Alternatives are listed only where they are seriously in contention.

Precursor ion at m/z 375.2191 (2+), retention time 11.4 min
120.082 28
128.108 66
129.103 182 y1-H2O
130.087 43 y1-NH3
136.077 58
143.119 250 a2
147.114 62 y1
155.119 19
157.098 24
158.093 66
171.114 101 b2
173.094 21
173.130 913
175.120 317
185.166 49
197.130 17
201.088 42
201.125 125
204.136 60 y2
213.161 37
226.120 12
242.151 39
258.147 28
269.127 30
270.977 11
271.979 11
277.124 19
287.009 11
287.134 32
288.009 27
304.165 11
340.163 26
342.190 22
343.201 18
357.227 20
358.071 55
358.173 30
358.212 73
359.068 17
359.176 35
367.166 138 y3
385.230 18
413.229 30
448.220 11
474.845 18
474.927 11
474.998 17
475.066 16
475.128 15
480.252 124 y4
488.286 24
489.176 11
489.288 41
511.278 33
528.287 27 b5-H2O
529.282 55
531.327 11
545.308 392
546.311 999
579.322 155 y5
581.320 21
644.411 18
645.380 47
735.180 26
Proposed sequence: AVVLM(+31.99)GK
Match confidence: probable, 90%
Formula: C32H60N8O10S; Precursor error: +11.1 ppm; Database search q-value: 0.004; Organism: Homo sapiens; Observed mass: 748.424 Da

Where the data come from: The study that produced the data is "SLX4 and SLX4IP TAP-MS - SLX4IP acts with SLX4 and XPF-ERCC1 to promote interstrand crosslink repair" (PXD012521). Source organism: Homo sapiens. Conditions of this sample: strain: HEK293T; material: cells; treatment: untreated; extract: tandem affinity purification (streptavidin and S-protein beads). Proteins were subjected to digestion with trypsin. Measured on Q Exactive (HCD).